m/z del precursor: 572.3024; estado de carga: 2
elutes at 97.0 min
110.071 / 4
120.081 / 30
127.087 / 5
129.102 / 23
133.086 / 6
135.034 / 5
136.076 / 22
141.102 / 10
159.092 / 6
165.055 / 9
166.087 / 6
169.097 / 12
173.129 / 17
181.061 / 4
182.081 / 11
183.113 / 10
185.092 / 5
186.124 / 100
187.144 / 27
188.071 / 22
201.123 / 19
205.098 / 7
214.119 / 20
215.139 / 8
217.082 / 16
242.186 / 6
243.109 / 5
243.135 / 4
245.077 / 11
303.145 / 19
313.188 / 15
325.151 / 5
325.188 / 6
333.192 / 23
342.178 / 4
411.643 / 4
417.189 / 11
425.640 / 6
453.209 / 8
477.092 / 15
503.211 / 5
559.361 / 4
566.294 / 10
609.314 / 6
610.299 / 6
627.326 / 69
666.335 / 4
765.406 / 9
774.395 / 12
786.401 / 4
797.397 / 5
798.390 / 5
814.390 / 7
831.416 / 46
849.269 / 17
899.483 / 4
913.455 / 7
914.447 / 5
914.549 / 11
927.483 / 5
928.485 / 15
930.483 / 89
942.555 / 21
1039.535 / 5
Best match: NVVGFPLNHF 99%
Precursor mass error: +2.6 ppm
Intensity explained: 49%
Cleavages seen: 7 of 9
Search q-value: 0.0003
Precursor neutral mass: 1142.590 Da
Stretches of unproven order: N1-V2, P6-L7
Interpreted peaks: 186.124 = a2, 930.483 = y8, 627.326 = y5, 831.416 = y7, 120.081 = immonium F, 214.119 = b2, 303.145 = y2, 313.188 = b3, 774.395 = y6, 417.189 = y3, 913.455 = y8-NH3, 205.098 = GF internal, 814.390 = y7-NH3, 166.087 = y1, 325.188 = PLN internal, 610.299 = y5-NH3, 110.071 = immonium H

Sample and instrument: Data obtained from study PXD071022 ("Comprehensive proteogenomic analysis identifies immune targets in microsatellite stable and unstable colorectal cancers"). Sample organism: Homo sapiens. Recorded for this sample: material: primary tumor tissue (large intestine); clinical group: colorectal adenocarcinoma; extract: HLA class I peptides (W6/32 immunoprecipitation). Prep note: protease digestion skipped. Measured on Orbitrap Ascend.